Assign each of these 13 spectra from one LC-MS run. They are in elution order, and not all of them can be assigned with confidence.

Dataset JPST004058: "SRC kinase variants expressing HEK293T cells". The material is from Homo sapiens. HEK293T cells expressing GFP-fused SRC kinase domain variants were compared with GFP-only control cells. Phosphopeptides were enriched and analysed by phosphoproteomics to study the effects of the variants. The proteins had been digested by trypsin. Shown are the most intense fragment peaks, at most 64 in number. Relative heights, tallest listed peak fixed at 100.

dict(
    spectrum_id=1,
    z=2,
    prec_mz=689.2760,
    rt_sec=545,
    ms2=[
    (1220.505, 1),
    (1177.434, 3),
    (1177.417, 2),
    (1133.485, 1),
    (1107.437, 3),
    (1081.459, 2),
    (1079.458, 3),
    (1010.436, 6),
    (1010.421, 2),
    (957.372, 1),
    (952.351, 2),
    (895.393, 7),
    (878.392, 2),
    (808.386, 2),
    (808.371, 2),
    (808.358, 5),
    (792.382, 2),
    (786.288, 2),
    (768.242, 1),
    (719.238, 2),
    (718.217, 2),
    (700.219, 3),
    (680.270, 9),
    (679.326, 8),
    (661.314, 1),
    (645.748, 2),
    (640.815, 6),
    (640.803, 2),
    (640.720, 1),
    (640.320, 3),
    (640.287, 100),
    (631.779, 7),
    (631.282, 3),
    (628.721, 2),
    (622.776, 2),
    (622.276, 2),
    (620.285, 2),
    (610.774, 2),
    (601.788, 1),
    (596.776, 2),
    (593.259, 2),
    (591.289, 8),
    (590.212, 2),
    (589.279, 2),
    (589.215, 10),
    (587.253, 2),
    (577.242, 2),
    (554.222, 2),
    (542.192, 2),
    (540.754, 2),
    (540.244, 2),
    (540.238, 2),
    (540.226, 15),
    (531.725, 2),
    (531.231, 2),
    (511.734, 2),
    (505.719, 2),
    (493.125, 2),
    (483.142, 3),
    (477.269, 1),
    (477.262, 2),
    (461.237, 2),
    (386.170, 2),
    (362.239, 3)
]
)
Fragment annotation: no ion series assigned
Best match: none found
Neutral mass: 1376.537 Da

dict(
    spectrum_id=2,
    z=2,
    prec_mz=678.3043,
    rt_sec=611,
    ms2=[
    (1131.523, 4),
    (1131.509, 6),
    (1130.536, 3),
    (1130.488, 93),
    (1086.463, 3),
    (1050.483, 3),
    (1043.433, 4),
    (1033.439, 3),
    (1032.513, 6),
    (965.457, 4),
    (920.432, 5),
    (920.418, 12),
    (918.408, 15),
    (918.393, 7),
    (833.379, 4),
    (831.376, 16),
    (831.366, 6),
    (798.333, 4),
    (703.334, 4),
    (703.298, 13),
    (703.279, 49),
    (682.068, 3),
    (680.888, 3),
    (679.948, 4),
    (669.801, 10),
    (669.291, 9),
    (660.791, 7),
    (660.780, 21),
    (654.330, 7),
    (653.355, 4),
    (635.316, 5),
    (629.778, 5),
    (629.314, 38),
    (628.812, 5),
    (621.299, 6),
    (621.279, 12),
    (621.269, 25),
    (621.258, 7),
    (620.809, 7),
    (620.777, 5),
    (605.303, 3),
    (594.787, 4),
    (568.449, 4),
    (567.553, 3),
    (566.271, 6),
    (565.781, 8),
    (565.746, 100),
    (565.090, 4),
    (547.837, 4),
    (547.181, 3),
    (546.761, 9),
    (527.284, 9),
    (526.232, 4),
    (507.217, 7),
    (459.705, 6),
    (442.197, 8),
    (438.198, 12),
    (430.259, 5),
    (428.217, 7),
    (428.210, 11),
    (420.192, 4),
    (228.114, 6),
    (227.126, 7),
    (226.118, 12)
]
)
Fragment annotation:
  703.279 y5
  831.376 y6
  918.408 y7
  459.705 y7^2
  1033.439 y8
  1130.488 y9
  565.746 y9^2
  629.778 y10^2
  226.118 b2
  438.198 b4
  620.777 y10-18^2
  621.258 y10-17^2
  420.192 b4-18
  507.217 b5-18
  635.316 b6-18
  629.314 p-98^2
  669.291 p-18^2
  428.217 internal PDSK
Best match: PQPDSKPTY[Phospho]SR
Conf.: probable, 85%
Other contenders: PQPDSKPTYS[Phospho]R - unlikely, 10%
The fragments leave the site open.
Modified residues: phosphorylation on Y9 | Neutral mass: 1354.594 Da | Order taken from the database: P7-R11

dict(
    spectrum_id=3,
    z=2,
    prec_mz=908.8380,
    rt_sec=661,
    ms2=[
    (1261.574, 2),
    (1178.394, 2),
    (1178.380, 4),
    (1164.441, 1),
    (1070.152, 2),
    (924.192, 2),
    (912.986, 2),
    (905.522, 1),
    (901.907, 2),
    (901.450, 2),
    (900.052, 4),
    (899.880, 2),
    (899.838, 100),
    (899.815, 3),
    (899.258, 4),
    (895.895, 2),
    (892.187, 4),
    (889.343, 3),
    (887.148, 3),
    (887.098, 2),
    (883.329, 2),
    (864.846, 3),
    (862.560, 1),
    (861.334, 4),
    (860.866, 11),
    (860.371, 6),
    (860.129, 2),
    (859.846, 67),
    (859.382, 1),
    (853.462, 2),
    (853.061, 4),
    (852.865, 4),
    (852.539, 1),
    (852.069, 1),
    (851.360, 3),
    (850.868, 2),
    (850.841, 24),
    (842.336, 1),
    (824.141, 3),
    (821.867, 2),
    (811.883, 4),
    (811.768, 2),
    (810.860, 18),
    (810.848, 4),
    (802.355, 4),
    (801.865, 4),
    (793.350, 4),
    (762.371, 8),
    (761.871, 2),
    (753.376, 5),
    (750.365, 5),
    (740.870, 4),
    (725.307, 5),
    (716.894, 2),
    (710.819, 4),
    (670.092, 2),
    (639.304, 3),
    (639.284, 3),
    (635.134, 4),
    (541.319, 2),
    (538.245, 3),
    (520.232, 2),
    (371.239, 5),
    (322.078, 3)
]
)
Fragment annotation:
  371.239 y3
  538.245 y4
  639.284 y5
  1164.441 y9
  725.307 y11^2
  1178.394 b9
  520.232 y4-18
  541.319 y5-98
  859.846 p-98^2
  899.838 p-18^2
Best match: EAS[Phospho]RESS[Phospho]RDTS[Phospho]PVR
Conf.: unlikely, 25%
Other contenders: EAS[Phospho]RES[Phospho]SRDTS[Phospho]PVR - unlikely, 20%
The fragments leave the site open.
Neutral mass: 1815.661 Da

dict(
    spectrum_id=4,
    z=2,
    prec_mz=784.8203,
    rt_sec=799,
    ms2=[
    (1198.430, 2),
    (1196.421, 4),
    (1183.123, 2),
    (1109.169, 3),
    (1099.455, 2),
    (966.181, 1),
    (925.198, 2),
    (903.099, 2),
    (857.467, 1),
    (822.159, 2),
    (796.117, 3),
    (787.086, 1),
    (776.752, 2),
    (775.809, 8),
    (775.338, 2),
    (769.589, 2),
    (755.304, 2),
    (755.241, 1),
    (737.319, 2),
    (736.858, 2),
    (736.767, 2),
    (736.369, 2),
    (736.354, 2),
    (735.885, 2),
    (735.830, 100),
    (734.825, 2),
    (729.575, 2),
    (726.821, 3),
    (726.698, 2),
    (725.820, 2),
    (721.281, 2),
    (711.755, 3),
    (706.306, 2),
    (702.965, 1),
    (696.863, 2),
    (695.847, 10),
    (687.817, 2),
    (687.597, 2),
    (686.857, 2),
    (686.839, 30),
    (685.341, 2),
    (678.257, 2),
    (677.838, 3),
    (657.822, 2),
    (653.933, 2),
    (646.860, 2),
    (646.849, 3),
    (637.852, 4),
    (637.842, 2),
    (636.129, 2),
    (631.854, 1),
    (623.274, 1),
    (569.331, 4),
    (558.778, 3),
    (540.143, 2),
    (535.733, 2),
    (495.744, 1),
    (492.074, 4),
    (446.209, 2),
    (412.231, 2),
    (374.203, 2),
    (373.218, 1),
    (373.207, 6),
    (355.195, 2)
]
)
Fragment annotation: no ion series assigned
Best match: unknown
Neutral mass: 1567.626 Da

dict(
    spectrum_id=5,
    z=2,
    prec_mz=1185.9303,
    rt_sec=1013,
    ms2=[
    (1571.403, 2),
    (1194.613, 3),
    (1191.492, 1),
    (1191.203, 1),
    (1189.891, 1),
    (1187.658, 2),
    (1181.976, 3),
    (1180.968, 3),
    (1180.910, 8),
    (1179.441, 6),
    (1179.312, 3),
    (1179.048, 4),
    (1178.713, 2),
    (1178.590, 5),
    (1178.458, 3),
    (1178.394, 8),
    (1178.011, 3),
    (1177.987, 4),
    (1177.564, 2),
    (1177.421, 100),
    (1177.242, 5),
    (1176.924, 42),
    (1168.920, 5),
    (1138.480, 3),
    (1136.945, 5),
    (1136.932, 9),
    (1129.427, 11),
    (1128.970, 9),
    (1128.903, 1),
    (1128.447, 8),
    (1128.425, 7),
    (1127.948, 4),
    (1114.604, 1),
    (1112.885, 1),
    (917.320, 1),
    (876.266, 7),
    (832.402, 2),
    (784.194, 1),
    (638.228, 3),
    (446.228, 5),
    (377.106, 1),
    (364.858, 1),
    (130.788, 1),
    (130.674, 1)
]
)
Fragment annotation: no ion series assigned
Best match: no peptide assigned
Neutral mass: 2369.846 Da

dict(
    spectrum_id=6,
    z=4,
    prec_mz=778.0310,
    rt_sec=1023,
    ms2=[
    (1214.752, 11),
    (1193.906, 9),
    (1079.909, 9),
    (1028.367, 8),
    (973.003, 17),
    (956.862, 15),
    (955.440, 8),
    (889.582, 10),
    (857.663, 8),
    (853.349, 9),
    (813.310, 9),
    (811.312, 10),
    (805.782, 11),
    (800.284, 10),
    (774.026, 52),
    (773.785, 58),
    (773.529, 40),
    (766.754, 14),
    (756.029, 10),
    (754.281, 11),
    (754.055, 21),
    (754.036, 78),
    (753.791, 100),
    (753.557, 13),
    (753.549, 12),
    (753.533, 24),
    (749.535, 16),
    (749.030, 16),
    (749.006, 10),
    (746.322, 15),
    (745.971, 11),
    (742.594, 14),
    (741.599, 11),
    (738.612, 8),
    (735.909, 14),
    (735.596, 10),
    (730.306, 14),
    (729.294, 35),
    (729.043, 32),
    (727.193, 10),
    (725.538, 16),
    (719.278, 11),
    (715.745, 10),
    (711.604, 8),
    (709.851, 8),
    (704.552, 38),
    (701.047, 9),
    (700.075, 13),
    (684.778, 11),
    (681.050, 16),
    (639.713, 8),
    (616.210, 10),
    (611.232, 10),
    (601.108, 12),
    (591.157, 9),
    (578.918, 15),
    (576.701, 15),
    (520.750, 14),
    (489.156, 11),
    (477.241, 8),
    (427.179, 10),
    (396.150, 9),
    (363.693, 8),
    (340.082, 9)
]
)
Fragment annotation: no ion series assigned
Best match: unknown
Neutral mass: 3108.095 Da

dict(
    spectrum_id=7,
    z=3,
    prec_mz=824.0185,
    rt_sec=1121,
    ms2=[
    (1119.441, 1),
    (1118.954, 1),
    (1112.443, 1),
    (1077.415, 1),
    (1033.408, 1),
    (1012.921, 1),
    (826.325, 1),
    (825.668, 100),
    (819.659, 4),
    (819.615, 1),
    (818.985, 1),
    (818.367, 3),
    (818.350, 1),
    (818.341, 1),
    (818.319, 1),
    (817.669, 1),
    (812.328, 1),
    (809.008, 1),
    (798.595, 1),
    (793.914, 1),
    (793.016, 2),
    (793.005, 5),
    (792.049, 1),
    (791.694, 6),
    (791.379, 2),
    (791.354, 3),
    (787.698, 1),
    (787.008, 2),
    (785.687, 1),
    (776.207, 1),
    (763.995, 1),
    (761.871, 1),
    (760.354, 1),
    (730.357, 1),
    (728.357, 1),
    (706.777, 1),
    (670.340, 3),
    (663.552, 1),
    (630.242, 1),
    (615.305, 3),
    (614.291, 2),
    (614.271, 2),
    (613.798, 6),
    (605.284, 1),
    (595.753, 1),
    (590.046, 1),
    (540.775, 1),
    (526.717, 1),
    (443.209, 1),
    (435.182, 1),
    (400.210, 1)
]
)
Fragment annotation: no ion series assigned
Best match: no peptide assigned
Neutral mass: 2469.034 Da

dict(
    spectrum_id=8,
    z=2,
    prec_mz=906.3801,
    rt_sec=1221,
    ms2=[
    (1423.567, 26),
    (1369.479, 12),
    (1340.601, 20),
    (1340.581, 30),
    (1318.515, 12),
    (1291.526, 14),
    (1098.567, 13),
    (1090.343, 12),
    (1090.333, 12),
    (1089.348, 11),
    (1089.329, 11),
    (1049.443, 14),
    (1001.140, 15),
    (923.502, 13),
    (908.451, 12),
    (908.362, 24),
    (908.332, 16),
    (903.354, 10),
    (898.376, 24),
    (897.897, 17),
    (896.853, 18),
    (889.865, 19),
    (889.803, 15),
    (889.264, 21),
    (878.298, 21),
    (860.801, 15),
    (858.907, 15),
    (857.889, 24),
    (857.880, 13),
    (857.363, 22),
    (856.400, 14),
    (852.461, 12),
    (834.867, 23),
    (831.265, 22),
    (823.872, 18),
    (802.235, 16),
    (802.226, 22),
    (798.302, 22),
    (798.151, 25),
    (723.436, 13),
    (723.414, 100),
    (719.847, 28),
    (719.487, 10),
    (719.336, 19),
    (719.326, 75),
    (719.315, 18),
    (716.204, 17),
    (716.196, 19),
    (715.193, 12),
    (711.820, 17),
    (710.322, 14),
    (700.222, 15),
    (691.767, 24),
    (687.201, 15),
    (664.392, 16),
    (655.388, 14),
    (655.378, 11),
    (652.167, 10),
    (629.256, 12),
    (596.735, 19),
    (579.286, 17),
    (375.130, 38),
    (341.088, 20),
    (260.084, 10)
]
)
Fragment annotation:
  723.414 y7
  852.461 y8
  923.502 y9
  1340.581 y12
  719.326 y13^2
  260.084 b3
  715.193 b6
  802.226 b7
  889.264 b8
  1089.348 b10
  710.322 y13-18^2
  687.201 a6
  1090.343 b10+i
Best match: SGDDPY[Phospho]SSAEPHVSGVK
Conf.: confident, 98%
Modified residues: phosphorylation on Y6 | Neutral mass: 1810.746 Da | Order taken from the database: S1-D3, P11-K17

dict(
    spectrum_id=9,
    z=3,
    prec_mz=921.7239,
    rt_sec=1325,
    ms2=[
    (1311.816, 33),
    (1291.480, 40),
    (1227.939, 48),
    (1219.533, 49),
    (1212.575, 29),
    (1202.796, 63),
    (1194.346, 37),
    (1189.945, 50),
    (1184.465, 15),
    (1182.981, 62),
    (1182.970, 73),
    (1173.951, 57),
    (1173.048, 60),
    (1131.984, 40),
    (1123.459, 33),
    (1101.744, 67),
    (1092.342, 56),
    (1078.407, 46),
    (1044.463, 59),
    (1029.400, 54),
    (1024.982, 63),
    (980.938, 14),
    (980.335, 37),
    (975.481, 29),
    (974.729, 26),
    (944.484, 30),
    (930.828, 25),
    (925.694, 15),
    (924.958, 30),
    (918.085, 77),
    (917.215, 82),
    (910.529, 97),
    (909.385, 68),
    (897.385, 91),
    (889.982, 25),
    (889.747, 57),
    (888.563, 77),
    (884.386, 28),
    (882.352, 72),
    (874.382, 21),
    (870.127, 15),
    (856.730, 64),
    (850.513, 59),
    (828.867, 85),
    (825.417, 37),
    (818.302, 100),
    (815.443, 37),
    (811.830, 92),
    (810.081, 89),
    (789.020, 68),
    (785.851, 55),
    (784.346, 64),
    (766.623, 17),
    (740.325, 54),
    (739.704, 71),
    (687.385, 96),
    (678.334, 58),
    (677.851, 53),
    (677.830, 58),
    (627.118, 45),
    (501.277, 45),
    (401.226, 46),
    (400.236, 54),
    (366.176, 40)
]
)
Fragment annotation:
  400.236 y3
  501.277 y4
  687.385 y6
  815.443 y7
  944.484 y8
  677.830 y12^2
  1123.459 b10-98
  1173.951 b21-17^2
  678.334 y12^2+i
Best match: S[Phospho]GT[Phospho]PPRQGS[Phospho]ITSPQANEQSVTPQR
Conf.: unlikely, 25%
Other contenders: S[Phospho]GT[Phospho]PPRQGSITS[Phospho]PQANEQSVTPQR - unlikely, 20%; SGT[Phospho]PPRQGS[Phospho]ITS[Phospho]PQANEQSVTPQR - unlikely, 15%; S[Phospho]GTPPRQGS[Phospho]ITS[Phospho]PQANEQSVTPQR - unlikely, 10%
The fragments leave the site open.
Neutral mass: 2762.150 Da

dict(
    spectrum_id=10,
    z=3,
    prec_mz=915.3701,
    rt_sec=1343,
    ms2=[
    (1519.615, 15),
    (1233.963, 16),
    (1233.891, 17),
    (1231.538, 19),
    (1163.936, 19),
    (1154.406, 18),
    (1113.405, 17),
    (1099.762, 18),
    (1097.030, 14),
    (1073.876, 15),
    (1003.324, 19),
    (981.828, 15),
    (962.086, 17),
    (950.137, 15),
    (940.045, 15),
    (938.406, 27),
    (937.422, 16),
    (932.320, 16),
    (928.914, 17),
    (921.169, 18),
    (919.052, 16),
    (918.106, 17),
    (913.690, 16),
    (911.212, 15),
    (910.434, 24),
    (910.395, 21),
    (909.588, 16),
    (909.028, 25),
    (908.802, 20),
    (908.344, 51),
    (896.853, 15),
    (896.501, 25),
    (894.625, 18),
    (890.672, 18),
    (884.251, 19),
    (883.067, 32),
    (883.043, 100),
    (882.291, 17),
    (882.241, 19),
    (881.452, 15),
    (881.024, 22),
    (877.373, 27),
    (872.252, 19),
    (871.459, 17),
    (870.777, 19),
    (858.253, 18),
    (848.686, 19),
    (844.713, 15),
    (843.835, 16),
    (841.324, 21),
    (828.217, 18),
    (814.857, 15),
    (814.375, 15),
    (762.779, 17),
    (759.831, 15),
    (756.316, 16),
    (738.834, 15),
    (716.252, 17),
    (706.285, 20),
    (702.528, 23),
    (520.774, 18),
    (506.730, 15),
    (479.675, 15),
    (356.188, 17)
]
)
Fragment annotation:
  908.344 y8
  356.188 b4
  1163.936 b19^2
Best match: AQGVRS[Phospho]PLLRQSS[Phospho]S[Phospho]EQC[Carbamidomethyl]SDGEGR
Conf.: unlikely, 5%
Other contenders: AQGVRS[Phospho]PLLRQS[Phospho]SS[Phospho]EQC[Carbamidomethyl]SDGEGR - unlikely, 5%; AQGVRS[Phospho]PLLRQSSS[Phospho]EQC[Carbamidomethyl]S[Phospho]DGEGR - unlikely, 5%; AQGVRS[Phospho]PLLRQS[Phospho]SSEQC[Carbamidomethyl]S[Phospho]DGEGR - unlikely, 5%
The fragments leave the site open.
Neutral mass: 2743.088 Da

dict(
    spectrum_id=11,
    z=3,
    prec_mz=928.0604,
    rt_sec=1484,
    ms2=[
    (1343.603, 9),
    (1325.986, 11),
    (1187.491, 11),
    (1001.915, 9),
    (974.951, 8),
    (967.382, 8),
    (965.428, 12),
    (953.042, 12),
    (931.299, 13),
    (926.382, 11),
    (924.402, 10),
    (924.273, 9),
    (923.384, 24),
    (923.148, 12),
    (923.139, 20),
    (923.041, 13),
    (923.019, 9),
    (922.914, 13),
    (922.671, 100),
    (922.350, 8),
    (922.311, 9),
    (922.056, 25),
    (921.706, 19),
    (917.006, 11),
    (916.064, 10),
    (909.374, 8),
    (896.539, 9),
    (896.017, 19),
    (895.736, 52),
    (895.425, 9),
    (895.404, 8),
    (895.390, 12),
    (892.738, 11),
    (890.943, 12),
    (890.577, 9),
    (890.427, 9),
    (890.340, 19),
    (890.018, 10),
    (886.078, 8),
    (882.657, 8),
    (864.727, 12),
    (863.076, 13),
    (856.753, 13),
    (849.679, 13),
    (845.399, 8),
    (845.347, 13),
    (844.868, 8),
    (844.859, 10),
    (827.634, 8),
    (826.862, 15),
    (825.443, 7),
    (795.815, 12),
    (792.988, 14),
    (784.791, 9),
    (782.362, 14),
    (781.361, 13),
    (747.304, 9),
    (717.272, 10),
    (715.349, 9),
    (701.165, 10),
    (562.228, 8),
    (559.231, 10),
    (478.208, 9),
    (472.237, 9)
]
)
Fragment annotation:
  478.208 y4
  1187.491 y22^2
  781.361 b6
  717.272 b12^2
  844.859 b15^2
  909.374 b16^2
  562.228 y5-17
  895.404 p-98^3
  922.056 p-18^3
Best match: KLS[Phospho]SERPSS[Phospho]DGEGVVEN[Deamidated]GITTC[Carbamidomethyl]NGK
Conf.: possible, 55%
Other contenders: KLS[Phospho]SERPSS[Phospho]DGEGVVENGITTC[Carbamidomethyl]N[Deamidated]GK - unlikely, 5%
Neutral mass: 2781.159 Da

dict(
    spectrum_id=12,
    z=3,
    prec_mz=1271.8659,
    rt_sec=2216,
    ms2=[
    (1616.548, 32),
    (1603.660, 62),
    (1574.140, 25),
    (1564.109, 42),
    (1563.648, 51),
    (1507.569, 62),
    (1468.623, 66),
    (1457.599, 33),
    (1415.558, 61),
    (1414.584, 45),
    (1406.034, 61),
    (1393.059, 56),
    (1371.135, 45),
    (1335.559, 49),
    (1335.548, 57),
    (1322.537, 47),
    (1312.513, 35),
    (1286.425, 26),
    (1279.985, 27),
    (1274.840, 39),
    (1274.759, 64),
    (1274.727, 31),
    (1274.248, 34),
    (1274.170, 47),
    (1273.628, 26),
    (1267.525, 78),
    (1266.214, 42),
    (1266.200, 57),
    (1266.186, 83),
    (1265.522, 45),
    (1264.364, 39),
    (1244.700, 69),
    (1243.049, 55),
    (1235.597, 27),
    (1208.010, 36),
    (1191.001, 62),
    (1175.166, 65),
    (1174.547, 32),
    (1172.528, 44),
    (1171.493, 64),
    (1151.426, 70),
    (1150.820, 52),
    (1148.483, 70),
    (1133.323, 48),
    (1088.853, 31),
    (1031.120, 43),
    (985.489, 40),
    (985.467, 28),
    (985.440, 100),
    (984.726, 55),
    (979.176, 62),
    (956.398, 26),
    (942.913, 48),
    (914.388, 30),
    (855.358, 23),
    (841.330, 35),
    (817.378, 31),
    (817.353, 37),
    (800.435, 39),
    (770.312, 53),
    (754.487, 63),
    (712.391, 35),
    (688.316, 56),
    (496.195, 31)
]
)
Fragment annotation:
  688.316 y6
  817.353 y7
  985.440 y9
  1171.493 y11
  1148.483 y23^2
  1335.548 y26^2
  1507.569 y28^2
  712.391 b6
  1265.522 p-18^3
Best match: QLEDILSTY[Phospho]C[Carbamidomethyl]VDNNQGGPGEDGAQGEPAEPEDAEK isolated at M+1
Conf.: possible, 50%
Other contenders: QLEDILS[Phospho]TYC[Carbamidomethyl]VDNNQGGPGEDGAQGEPAEPEDAEK isolated at M+1 - unlikely, 5%
The fragments leave the site open.
Neutral mass: 3812.576 Da (M+1 peak)

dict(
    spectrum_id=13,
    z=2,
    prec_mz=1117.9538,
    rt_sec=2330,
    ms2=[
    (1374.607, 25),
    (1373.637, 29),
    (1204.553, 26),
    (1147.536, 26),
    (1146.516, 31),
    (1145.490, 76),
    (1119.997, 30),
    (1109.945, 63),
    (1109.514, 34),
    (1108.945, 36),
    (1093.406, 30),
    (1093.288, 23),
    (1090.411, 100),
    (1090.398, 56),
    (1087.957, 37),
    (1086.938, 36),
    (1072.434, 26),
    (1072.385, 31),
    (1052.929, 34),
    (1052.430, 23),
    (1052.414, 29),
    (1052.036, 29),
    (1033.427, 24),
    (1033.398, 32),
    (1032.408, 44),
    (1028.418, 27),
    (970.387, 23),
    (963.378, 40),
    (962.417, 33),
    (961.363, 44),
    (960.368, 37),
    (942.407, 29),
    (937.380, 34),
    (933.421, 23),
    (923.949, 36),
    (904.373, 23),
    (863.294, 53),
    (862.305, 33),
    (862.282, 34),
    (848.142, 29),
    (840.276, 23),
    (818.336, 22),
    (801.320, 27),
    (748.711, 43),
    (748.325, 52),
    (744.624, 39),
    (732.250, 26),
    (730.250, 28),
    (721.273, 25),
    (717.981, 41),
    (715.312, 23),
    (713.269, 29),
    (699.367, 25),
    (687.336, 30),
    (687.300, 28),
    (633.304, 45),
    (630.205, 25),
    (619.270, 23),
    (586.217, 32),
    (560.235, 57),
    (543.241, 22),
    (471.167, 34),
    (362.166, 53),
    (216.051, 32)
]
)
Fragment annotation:
  362.166 y4
  619.270 y6
  862.305 y7
  961.363 y8
  1090.411 y9
  560.235 b5
  818.336 b7
  1032.408 b9
  1145.490 b10
  1373.637 b12
  1072.385 y9-18
  1108.945 p-18^2
  471.167 internal VY[Phospho]Q
Best match: ELGMEEEDVIEVY[Phospho]QEQTGG
Conf.: probable, 85%
Modified residues: phosphorylation on Y13 | Neutral mass: 2233.893 Da | Order taken from the database: E1-E5, D8-V9, Q14-E15, Q16-G19